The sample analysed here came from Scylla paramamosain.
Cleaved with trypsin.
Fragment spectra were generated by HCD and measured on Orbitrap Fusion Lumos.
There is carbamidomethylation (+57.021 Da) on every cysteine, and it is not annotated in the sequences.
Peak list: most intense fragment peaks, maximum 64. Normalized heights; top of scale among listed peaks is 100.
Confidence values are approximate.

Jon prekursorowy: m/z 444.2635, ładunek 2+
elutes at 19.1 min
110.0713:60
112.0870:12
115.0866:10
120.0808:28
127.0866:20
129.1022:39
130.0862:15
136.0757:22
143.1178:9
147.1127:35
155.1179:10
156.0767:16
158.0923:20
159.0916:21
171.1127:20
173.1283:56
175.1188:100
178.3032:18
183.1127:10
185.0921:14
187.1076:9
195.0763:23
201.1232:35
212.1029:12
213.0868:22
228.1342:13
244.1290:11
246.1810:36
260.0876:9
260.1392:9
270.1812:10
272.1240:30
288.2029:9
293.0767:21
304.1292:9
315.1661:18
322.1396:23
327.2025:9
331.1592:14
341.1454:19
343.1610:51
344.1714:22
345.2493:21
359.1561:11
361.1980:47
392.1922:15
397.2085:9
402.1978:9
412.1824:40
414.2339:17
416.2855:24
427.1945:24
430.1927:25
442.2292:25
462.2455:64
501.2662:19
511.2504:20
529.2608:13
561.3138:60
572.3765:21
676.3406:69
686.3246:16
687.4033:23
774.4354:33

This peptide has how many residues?
9 residues.

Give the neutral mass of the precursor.
Applying (m/z − 1.00728) × 2 yields 886.512 Da.

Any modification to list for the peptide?
Yes: deamidation on N3.

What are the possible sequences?
LSN(deam)GVAVVK, almost certain, 99%

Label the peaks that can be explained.
129.1022 is y1-H2O, 130.0862 is y1-NH3, 147.1127 is y1, 173.1283 is a2, 183.1127 is b2-H2O, 201.1232 is b2, 246.1810 is y2, 345.2493 is y3, 416.2855 is y4, 572.3765 is y6, 687.4033 is y7, 774.4354 is y8